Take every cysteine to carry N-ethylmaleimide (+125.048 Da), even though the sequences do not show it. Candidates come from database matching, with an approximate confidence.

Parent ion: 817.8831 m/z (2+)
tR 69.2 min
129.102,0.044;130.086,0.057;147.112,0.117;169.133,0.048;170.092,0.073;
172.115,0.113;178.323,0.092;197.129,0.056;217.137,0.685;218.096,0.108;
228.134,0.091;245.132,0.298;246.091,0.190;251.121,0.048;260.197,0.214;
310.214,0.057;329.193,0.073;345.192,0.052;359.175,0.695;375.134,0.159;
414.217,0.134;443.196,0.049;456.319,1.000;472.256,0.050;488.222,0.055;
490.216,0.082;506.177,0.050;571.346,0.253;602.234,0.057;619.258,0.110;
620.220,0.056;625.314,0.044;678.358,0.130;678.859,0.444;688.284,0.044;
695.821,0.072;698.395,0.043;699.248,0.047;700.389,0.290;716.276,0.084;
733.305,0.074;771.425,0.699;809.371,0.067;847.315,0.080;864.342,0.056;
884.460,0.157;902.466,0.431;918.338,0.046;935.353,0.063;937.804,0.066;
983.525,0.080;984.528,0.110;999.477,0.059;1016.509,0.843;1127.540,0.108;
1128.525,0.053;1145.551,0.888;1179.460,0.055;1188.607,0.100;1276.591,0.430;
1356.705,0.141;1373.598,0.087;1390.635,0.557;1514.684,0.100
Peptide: MLNMENMAEDPVLK (high, 99%)
Modified residues: none
Mass error: +0.2 ppm
Explained intensity: 80%
Bonds covered: 11 of 13
Precursor neutral mass: 1633.752 Da
Stretches of unproven order: M1-L2, P11-V12
Ions assigned: y(1) 147.11, y(2) 260.20, y(4) 456.32, y(5) 571.35, y(6) 700.39, y(7) 771.43, y(8) 902.47, y(9) 1016.51, y(10) 1145.55, y(11) 1276.59, y(12) 1390.64, y(12)++ 695.82, b(2) 245.13, b(3) 359.18, b(4) 490.22, b(5) 619.26, b(6) 733.31, b(7) 864.34, y(1)-H2O 129.10, y(1)-NH3 130.09, y(8)-H2O 884.46, y(9)-NH3 999.48, y(10)-H2O 1127.54, y(10)-NH3 1128.53, y(12)-NH3 1373.60, b(5)-NH3 602.23, b(6)-NH3 716.28, b(7)-NH3 847.32, a(2) 217.14, p-NH3++ 809.37, PV-CO internal 169.13, PV internal 197.13, NM-CO internal 218.10, LN internal 228.13, NM internal 246.09, PVL internal 310.21, NME internal 375.13, MENM internal 506.18

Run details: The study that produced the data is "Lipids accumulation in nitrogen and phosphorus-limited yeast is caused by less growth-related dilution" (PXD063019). Species listed for the study: Yarrowia lipolytica and Rhodotorula toruloides. The sample: strain: IFO0880; material: cells; method: label-free data-dependent acquisition, Orbitrap Fusion Lumos. The digest was prepared with trypsin. These are HCD spectra.